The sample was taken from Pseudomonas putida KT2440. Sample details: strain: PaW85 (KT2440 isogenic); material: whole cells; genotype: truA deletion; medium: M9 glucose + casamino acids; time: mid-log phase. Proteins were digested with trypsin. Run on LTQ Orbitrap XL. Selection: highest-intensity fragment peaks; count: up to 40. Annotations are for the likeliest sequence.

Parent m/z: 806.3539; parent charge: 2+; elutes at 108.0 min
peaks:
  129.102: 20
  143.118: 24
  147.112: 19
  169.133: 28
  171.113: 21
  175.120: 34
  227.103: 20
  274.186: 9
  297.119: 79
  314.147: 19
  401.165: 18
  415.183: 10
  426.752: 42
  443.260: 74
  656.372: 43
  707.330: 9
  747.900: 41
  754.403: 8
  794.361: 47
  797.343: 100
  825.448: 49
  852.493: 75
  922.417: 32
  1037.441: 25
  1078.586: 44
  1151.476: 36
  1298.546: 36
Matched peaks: 175.120 -> y(1) | 274.186 -> y(2) | 297.119 -> b(3)-NH3 | 314.147 -> b(3) | 707.330 -> y(5) | 794.361 -> y(6) | 797.343 -> p-H2O++ | 922.417 -> y(7) | 1037.441 -> y(8) | 1151.476 -> y(9) | 1298.546 -> y(10)
Match: QGQFNDQSSC[Carbamidomethyl]WVR (0.99)
Modified residues: carbamidomethylation on C10; Formula: C67H98N22O23S; Bonds covered: 8 of 12; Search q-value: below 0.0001; Taxon: Pseudomonas putida; Measured neutral mass: 1610.693 Da; Residues the ladder does not order: Q1-Q3, S9-W11